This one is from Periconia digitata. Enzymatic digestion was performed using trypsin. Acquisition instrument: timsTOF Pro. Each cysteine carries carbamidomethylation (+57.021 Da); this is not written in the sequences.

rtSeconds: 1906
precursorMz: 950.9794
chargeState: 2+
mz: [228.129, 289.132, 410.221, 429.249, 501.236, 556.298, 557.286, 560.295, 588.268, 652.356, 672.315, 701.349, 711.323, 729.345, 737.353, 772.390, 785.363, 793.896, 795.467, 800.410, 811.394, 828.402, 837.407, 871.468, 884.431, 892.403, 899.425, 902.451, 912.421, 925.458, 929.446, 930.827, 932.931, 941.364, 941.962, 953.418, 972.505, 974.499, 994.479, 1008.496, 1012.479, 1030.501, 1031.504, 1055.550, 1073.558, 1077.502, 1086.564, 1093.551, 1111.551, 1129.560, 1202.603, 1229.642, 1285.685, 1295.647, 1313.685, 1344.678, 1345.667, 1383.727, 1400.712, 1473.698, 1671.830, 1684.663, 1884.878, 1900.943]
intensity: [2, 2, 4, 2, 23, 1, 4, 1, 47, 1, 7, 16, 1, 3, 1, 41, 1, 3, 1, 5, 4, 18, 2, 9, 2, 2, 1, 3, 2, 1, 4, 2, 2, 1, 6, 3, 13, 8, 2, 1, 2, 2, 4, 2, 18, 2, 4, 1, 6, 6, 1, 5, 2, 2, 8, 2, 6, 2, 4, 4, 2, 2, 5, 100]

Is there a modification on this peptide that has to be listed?
No, none to report.

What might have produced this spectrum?
NLSIEDGVTTVAISPDNR
How sure: 0.99

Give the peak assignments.
m/z 501.24: y4
m/z 588.27: y5
m/z 701.35: y6
m/z 772.39: y7
m/z 871.47: y8
m/z 972.51: y9
m/z 1073.56: y10
m/z 1229.64: y12
m/z 1344.68: y13
m/z 1473.70: y14
m/z 737.35: y14^2
m/z 793.90: y15^2
m/z 837.41: y16^2
m/z 228.13: b2
m/z 557.29: b5
m/z 672.32: b6
m/z 729.35: b7
m/z 828.40: b8
m/z 929.45: b9
m/z 1030.50: b10
m/z 1129.56: b11
m/z 1313.69: b13
m/z 1400.71: b14
m/z 1055.55: y10-18
m/z 711.32: b7-18
m/z 912.42: b9-17
m/z 1012.48: b10-18
m/z 1111.55: b11-18
m/z 1295.65: b13-18
m/z 800.41: a8
m/z 1285.69: a13
m/z 941.96: precursor-18^2
m/z 1900.94: precursor

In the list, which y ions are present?
y4, y5, y6, y7, y8, y9, y10, y12, y13, y14, y15 and y16.

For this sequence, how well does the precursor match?
The error is -5.0 ppm relative to the theoretical m/z of 950.9842.

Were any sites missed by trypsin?
No missed sites.